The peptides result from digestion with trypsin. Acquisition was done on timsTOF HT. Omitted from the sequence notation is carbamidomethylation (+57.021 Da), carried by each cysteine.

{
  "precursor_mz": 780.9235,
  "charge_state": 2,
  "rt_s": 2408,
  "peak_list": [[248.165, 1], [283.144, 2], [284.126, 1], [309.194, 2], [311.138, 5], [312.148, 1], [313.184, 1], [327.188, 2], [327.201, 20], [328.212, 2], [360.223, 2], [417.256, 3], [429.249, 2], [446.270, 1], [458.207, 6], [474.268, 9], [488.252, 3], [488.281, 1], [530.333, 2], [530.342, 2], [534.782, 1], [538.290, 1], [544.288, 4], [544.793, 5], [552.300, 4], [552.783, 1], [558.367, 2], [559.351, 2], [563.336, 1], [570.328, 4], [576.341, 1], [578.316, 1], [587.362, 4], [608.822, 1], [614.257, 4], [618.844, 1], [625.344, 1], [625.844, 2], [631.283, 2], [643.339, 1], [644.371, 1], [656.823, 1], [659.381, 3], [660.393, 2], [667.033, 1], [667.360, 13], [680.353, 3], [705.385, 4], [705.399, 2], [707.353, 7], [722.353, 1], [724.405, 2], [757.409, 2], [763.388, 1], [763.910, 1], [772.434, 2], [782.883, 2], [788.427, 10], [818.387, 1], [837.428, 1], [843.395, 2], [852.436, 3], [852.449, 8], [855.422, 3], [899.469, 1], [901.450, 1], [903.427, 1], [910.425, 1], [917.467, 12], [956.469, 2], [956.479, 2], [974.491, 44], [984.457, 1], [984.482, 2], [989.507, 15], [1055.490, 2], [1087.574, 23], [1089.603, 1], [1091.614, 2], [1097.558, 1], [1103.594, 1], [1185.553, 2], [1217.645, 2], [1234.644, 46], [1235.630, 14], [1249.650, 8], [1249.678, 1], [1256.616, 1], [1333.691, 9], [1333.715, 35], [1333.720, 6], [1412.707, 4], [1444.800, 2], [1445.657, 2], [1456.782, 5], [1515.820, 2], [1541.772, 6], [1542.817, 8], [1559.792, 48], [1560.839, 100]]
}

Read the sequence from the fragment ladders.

Precursor (2+) at m/z 780.9235: neutral mass 1559.832 Da.

y ladder (C-terminus first), start = water + proton (19.018):
y? 417.256: +398.238 = a gap of unknown composition
y? 530.342: +113.086 = L/I
y? 659.381: +129.039 = E
y? 788.427: +129.046 = E
y? 917.467: +129.040 = E
y? 974.491: +57.024 = G
y? 1087.574: +113.083 = L/I
y? 1234.644: +147.070 = F
y? 1333.715: +99.071 = V
What is left from the last y ion to MH+: 227.12 = tentatively A + R, or L/I + N, or Q + V, order unknown

b ladder from the N-terminus, baseline proton = 1.007:
b? 327.201: +326.194 = a gap of unknown composition
b? 474.268: +147.067 = F
b? 587.362: +113.094 = L/I
b? 644.371: +57.009 = G

What the steps support is <gap 227.12>VFLGEEEL<gap 398.238>; they leave the rest open. Mass does not tell L from I, so L stands for either.

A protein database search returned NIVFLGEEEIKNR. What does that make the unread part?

NI weighs 227.127, for the gap of 227.12.
KNR weighs 398.239, for the gap of 398.238.
Its calculated mass is 1559.831 Da, and the precursor gives 1559.832.

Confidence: 99%
Marked peaks: prec+ at 1560.839 | y(10)+ at 1234.644 | y(8)+ at 974.491 | y(11)+ at 1333.715 | y(9)+ at 1087.574 | b(3)+ at 327.201 | y(11)++ at 667.360 | y(7)+ at 917.467 | y(6)+ at 788.427 | b(4)+ at 474.268 | b(5)+ at 587.362 | y(9)++ at 544.288 | b(5)-NH3+ at 570.328 | y(5)+ at 659.381 | y(3)+ at 417.256 | y(8)-H2O+ at 956.479 | b(3)-H2O+ at 309.194 | y(4)+ at 530.342 | y(7)-H2O+ at 899.469 | y(10)-H2O++ at 608.822 | b(6)+ at 644.371